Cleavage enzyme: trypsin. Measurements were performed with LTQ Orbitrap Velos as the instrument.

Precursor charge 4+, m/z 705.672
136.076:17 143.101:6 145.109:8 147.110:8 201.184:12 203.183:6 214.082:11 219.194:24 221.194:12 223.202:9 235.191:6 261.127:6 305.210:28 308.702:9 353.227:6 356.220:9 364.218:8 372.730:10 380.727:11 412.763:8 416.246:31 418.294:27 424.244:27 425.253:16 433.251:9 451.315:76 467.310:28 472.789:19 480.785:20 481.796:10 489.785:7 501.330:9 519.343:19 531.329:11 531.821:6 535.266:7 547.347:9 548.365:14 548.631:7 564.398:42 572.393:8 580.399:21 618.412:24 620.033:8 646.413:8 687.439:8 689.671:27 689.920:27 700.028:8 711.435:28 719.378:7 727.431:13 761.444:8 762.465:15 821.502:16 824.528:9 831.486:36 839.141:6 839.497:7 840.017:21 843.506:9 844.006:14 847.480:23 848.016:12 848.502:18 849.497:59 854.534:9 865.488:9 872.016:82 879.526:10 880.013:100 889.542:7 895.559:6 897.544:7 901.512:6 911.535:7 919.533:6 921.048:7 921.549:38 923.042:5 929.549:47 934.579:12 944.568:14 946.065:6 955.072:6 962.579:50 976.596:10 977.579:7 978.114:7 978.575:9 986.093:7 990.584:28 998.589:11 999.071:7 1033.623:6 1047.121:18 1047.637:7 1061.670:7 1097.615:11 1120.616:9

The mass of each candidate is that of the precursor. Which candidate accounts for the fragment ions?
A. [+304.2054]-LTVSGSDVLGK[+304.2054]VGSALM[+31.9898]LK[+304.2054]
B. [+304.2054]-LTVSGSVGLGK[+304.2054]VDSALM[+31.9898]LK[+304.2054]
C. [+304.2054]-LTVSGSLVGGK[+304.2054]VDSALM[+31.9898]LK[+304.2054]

Choose C, [+304.2054]-LTVSGSLVGGK[+304.2054]VDSALM[+31.9898]LK[+304.2054]. How many b and y ions does each candidate match? 15 for A, 15 for B and 19 for C.

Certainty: strong
Annotated peaks: 305.210 = tag ion; 364.218 = y3²⁺; 418.294 = b1; 451.315 = y1; 501.330 = b2-H2O; 519.343 = b2; 547.347 = int GGK[+304.2054]; 564.398 = y2; 618.412 = b3; 620.033 = y12³⁺; 646.413 = int VGGK[+304.2054]; 687.439 = b4-H2O; 727.431 = y3; 762.465 = b5; 821.502 = a6; 831.486 = b6-H2O; 849.497 = b6; 880.013 = y11²⁺; 911.535 = b13²⁺; 921.048 = y12-NH3²⁺; 929.549 = y12²⁺; 934.579 = a7; 944.568 = b7-H2O; 946.065 = b14-H2O²⁺; 955.072 = b14²⁺; 962.579 = b7; 977.579 = y13-NH3²⁺; 986.093 = y13²⁺; 990.584 = b15²⁺; 998.589 = y6; 1047.121 = b16²⁺